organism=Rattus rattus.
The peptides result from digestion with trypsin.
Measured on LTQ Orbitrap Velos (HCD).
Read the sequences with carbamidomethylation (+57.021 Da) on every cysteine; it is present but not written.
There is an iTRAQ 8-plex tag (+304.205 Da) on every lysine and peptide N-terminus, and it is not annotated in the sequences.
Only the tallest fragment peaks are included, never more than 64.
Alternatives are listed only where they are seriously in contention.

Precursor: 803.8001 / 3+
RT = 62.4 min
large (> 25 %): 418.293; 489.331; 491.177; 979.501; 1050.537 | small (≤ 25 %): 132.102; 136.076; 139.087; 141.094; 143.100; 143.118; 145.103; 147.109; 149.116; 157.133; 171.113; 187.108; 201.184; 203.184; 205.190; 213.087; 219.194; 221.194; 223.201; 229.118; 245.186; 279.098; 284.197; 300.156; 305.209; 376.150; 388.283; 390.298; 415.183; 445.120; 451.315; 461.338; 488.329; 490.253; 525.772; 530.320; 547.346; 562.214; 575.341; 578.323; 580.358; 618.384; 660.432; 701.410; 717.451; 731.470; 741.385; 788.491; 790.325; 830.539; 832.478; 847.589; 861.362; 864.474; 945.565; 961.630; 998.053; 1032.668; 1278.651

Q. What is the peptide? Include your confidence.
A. LAPDYDALDVANKIGII (prob. 99%)

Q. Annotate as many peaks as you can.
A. y1 at 132.10, imm. Y at 136.08, internal VA-CO at 143.12, internal VA at 171.11, internal PD at 213.09, internal LD at 229.12, y2 at 245.19, internal DY at 279.10, y3-H2O at 284.20, internal DAL at 300.16, intact tag at 305.21, internal PDY at 376.15, a1 at 390.30, internal DALD at 415.18, b1 at 418.29, a2 at 461.34, b2 at 489.33, internal PDYD at 491.18, internal NK at 547.35, internal PDYDA at 562.21, internal ANK at 618.38, internal NKI at 660.43, b4 at 701.41, internal VANK at 717.45, internal ANKI at 731.47, y5 at 847.59, b5 at 864.47, y6 at 961.63, b6 at 979.50, b13++ at 998.05, y7 at 1032.67, b7 at 1050.54, b9 at 1278.65